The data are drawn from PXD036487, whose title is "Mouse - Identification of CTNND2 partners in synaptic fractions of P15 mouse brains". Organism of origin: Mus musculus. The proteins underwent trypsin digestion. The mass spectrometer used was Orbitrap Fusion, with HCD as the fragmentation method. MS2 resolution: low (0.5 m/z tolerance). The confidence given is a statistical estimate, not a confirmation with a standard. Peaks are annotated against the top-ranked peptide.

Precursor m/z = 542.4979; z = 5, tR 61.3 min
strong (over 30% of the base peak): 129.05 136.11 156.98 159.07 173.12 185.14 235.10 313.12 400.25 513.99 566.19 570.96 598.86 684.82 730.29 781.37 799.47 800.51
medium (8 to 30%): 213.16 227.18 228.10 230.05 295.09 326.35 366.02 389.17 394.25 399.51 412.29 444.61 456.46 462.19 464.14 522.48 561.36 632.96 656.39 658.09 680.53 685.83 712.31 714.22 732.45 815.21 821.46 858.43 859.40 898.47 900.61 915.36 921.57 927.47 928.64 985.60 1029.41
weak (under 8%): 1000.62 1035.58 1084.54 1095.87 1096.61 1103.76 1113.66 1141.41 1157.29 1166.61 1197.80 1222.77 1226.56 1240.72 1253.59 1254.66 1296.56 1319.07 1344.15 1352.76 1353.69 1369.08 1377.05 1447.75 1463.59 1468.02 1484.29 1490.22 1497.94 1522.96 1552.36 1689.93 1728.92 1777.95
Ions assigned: 389.17: y3; 799.47: y7; 400.25: y7^2; 927.47: y8; 464.14: y8^2; 513.99: y9^2; 598.86: y11^2; 684.82: y13^2; 815.21: y15^2; 858.43: y16^2; 1319.07: y25^2; 129.05: b2; 230.05: b3; 732.45: y14-H2O^2; 313.12: b4-H2O; 412.29: b5-H2O
Assignment: AGTTVPESIHSFIGDGLVKPEALNKK
Confidence in the match: very strong
Mods: none
Formula: C121H198N32O38
Calculated monoisotopic mass: 2707.4545 Da
Precursor error: -0.5 ppm
Explained intensity: 31%
Protein: Serine/threonine-protein kinase mTOR (Mtor, Q9JLN9)
Location: 2471-2496
Species: Mus musculus
Observed mass: 2707.453 Da
Residues whose order the peaks leave open: T4-H10, F12-I13, G14-D15, G16-L17, P20-L23, N24-K26